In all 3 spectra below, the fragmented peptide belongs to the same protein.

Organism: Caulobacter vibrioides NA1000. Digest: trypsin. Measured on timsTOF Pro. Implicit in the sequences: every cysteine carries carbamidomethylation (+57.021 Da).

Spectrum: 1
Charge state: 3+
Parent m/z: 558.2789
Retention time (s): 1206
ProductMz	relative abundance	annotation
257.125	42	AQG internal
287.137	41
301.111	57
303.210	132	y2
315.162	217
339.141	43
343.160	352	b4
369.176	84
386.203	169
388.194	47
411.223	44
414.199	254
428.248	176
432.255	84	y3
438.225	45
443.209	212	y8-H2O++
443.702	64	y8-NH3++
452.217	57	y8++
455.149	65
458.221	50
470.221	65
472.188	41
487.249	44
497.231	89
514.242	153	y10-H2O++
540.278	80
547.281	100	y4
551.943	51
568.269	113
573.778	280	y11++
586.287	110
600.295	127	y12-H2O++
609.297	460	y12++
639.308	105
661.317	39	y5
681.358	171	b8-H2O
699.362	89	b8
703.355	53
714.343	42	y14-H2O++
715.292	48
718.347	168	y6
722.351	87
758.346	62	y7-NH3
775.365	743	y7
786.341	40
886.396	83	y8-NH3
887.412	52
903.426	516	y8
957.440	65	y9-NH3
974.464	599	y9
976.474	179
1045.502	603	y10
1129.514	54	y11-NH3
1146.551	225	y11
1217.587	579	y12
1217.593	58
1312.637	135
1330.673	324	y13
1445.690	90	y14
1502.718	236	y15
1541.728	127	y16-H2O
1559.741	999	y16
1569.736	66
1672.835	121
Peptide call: IGGDIATAAQGGNDEKR
Assignment confidence: 0.99

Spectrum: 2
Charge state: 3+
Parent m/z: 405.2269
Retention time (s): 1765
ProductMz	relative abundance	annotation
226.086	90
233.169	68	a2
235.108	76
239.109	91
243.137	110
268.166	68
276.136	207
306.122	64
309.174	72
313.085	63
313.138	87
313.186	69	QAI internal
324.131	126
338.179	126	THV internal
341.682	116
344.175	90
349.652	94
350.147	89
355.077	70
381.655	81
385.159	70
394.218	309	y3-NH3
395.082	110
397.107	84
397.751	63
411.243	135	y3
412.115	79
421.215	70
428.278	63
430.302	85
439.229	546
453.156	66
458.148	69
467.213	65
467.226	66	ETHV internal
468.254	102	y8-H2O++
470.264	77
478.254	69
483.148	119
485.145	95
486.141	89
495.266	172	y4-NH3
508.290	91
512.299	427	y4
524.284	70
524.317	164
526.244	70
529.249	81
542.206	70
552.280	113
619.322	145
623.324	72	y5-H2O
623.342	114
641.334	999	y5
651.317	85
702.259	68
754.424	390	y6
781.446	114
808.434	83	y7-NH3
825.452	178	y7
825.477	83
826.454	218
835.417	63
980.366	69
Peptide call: LFQAIETHVR
Assignment confidence: 0.99

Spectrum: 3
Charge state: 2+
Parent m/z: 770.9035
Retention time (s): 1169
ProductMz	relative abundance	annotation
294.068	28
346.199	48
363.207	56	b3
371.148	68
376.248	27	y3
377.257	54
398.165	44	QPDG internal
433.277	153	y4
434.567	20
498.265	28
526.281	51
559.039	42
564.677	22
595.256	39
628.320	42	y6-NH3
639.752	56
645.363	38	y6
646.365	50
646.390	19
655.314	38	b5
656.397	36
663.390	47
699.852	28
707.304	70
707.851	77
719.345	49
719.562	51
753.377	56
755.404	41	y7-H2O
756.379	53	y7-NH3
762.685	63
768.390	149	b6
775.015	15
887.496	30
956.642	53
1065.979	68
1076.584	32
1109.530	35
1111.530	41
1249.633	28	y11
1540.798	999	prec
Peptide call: KYAYEIQPDGTKK
Assignment confidence: 0.99

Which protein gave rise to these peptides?
Replicative DNA helicase (CCNA_01737, A0A0H3C7A8).

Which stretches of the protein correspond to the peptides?
LFQAIETHVR (65-74), IGGDIATAAQGGNDEKR (135-151), KYAYEIQPDGTKK (248-260).

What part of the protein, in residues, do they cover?
8% coverage, from 40 of 507 residues.